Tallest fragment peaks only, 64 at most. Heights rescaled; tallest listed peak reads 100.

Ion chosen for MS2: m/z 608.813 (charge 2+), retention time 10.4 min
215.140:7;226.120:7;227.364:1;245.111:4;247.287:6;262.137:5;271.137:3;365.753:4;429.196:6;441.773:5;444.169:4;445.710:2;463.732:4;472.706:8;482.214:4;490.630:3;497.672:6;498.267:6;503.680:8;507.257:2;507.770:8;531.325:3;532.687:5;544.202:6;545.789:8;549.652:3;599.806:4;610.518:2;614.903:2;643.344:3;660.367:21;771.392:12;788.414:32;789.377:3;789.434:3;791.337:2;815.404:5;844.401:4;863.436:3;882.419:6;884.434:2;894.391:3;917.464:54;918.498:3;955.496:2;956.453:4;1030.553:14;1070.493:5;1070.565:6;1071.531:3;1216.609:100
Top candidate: GEIEQERIDK
Match confidence: 70%
Lower-ranked matches: GEIEQERLDK, 25%
Annotation (top candidate):
215.140:7 unknown;226.120:7 unknown;227.364:1 unknown;245.111:4 y2-17;247.287:6 unknown;262.137:5 y2;271.137:3 unknown;365.753:4 unknown;429.196:6 b4;441.773:5 unknown;444.169:4 unknown;445.710:2 unknown;463.732:4 unknown;472.706:8 unknown;482.214:4 unknown;490.630:3 unknown;497.672:6 unknown;498.267:6 unknown;503.680:8 unknown;507.257:2 y8-17^2;507.770:8 unknown;531.325:3 y4;532.687:5 unknown;544.202:6 unknown;545.789:8 unknown;549.652:3 unknown;599.806:4 prec-18^2;610.518:2 unknown;614.903:2 unknown;643.344:3 y5-17;660.367:21 y5;771.392:12 y6-17;788.414:32 y6;789.377:3 unknown;789.434:3 unknown;791.337:2 unknown;815.404:5 unknown;844.401:4 unknown;863.436:3 unknown;882.419:6 unknown;884.434:2 unknown;894.391:3 unknown;917.464:54 y7;918.498:3 unknown;955.496:2 b8;956.453:4 unknown;1030.553:14 y8;1070.493:5 b9;1070.565:6 unknown;1071.531:3 unknown;1216.609:100 prec

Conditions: This one is from Bos taurus. Proteins were subjected to digestion with trypsin. Acquired on timsTOF Pro.